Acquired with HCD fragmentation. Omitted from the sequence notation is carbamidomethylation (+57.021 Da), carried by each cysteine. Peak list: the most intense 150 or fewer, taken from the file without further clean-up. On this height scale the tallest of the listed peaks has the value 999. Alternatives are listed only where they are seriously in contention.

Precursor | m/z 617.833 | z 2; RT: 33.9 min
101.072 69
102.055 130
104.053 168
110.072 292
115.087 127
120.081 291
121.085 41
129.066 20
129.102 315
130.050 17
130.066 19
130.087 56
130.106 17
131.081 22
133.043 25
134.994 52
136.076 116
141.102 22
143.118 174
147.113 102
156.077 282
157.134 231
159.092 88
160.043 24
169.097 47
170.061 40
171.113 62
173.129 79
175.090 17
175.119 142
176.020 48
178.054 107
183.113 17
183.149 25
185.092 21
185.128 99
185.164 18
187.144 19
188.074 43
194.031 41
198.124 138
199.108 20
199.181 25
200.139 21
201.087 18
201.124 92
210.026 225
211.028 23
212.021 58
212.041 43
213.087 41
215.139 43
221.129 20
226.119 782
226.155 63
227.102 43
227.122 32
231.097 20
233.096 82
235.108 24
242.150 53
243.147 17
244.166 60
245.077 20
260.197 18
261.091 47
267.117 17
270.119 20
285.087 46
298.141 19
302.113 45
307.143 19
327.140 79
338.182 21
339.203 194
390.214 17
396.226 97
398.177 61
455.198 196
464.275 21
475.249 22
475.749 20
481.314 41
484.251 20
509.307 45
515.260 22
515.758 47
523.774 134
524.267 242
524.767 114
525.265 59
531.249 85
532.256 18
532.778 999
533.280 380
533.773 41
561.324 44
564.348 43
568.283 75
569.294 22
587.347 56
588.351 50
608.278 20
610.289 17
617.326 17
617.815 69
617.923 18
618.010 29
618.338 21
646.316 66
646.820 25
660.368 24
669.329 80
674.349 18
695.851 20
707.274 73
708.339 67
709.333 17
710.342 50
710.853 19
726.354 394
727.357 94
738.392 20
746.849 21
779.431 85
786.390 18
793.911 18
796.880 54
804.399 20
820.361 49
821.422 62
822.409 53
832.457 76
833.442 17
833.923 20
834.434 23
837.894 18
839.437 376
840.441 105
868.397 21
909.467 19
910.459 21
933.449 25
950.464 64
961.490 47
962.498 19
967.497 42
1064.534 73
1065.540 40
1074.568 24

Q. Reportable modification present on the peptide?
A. None to report.

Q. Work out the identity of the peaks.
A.
y1 +H	156.077
y2 +N	270.119
y3 +G	327.140
y4 +A	398.177
y5 +G	455.198
y6 +L	568.283
y7 +T	669.329
y8 +G	726.354
y9 +L	839.437
y10 +Q	967.497
y10 2+	484.251
y11 +P	1064.534
y11 2+	532.778
b2 +GL	171.113
b4 +PQ	396.226
b5 +L	509.307
y8-H2O	708.339
y8-NH3	709.333
y9-H2O	821.422
y9-NH3	822.409
y10-NH3	950.464
y10-H2O 2+	475.249
y11-H2O 2+	523.774
y11-NH3 2+	524.267
a2	143.118
a5	481.314
internal-GA	129.066
internal-TL-CO	187.144
internal-PQ-CO	198.124
internal-TL	215.139
internal-PQ	226.119
internal-QL	242.150
internal-LPQ	339.203
imm. Q	101.072
imm. H	110.072
internal-PQ isotope	227.122
y10-H2O 2+ isotope	475.749
y11-NH3 2+ isotope	524.767
y11-NH3 2+ 2nd isotope	525.265
y11 2+ isotope	533.280
y8 isotope	727.357
y9 isotope	840.441
y11 isotope	1065.540

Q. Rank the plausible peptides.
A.
#1 GLPQLGTLGAGNH (confidence 0.99)

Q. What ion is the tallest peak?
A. m/z 532.778 represents y11 2+, namely the last 11 residues (PQLGTLGAGNH), charge 2+.

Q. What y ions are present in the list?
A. y1, y2, y3, y4, y5, y6, y7, y8, y9, y10 and y11.

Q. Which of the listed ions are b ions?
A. b2, b4 and b5.